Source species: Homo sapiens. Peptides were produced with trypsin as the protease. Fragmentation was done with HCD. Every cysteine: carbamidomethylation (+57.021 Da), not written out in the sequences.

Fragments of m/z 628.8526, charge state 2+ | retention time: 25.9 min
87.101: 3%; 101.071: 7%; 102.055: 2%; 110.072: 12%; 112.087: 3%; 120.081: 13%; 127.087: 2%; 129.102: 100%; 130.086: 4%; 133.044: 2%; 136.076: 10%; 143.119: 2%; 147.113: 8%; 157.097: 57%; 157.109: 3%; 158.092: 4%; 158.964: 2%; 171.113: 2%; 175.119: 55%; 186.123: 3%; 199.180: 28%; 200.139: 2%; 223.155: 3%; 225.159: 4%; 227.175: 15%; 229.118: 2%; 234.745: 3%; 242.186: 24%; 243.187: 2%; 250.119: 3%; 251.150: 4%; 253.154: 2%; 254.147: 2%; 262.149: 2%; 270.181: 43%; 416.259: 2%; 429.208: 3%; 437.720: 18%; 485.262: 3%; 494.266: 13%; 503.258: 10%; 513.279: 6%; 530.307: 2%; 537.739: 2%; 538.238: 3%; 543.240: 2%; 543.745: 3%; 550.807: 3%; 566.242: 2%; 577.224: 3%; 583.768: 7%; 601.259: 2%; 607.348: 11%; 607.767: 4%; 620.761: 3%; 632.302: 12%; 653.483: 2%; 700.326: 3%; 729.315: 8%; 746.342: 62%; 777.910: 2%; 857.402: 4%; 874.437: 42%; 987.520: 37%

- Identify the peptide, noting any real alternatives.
  - [+43.0058]-LILKNENVDR - 99%

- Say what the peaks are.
  175.119 [y1] | 503.258 [y4] | 632.302 [y5] | 746.342 [y6] | 874.437 [y7] | 437.720 [y7++] | 987.520 [y8] | 494.266 [y8++] | 550.807 [y9++] | 157.097 [b1] | 270.181 [b2] | 157.109 [y1-H2O] | 158.092 [y1-NH3] | 729.315 [y6-NH3] | 429.208 [y7-NH3++] | 485.262 [y8-H2O++] | 129.102 [a1] | 242.186 [a2] | 199.180 [internal-IL-CO] | 227.175 [internal-IL] | 102.055 [E immonium] | 112.087 [R-NH3 immonium]

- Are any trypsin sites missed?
  The chain stayed uncut after K4, which makes 1.

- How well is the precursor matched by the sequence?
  +1.7 ppm, based on a calculated m/z of 628.8515.

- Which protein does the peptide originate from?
  Outer mitochondrial transmembrane helix translocase (ATAD1, Q8NBU5), residues 271 to 280.

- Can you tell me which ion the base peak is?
  Identity of m/z 129.102: a1 - the first residue (L), charge 1+, minus CO.